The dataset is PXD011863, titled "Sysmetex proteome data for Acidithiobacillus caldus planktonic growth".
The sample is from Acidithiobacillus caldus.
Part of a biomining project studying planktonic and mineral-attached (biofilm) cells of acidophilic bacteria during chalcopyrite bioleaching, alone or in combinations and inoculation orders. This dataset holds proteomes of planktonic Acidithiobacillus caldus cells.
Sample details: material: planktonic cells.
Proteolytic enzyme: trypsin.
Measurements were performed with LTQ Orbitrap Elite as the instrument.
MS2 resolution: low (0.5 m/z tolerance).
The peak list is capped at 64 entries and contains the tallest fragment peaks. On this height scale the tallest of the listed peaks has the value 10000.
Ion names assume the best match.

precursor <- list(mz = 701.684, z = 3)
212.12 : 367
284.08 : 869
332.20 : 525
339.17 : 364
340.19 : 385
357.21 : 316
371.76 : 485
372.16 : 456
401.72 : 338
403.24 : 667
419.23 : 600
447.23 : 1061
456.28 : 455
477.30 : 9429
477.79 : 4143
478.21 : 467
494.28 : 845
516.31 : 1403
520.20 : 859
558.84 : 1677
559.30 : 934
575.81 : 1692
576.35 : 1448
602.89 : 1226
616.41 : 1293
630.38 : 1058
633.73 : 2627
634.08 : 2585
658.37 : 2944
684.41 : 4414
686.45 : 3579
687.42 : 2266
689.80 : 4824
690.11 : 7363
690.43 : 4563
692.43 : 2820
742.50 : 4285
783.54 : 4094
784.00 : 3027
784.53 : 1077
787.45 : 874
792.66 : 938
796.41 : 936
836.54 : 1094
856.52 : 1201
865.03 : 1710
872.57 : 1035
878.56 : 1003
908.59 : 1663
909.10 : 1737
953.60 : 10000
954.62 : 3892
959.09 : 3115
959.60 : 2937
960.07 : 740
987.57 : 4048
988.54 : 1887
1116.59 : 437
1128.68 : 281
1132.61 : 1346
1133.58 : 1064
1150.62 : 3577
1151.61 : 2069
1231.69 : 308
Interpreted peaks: 332.20 y3 | 403.24 y4 | 516.31 y5 | 742.50 y7 | 371.76 y7++ | 856.52 y8 | 953.60 y9 | 477.30 y9++ | 1116.59 y10 | 558.84 y10++ | 1231.69 y11 | 616.41 y11++ | 357.21 b3 | 456.28 b4 | 872.57 b8 | 987.57 b9 | 494.28 b9++ | 1150.62 b10 | 575.81 b10++ | 865.03 y16-H2O++ | 339.17 b3-H2O | 340.19 b3-NH3 | 686.45 b6-H2O | 783.54 b7-H2O | 1132.61 b10-H2O | 954.62 y9 iso1 | 988.54 b9 iso1 | 1133.58 b10-H2O iso1 | 1151.61 b10 iso1
Best hit: QVEVTFPADYPNPELAGQK
Reliability: confident, 99%
Molecular formula: C95H143N23O31 | Calculated monoisotopic mass: 2102.0320 Da | Intensity explained: 49% | Cleavages seen: 10 of 18 | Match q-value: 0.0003 | Precursor neutral mass: 2102.030 Da | Order not fixed by the main ion series: Q1-E3, T5-A8, P13-E14, G17-K19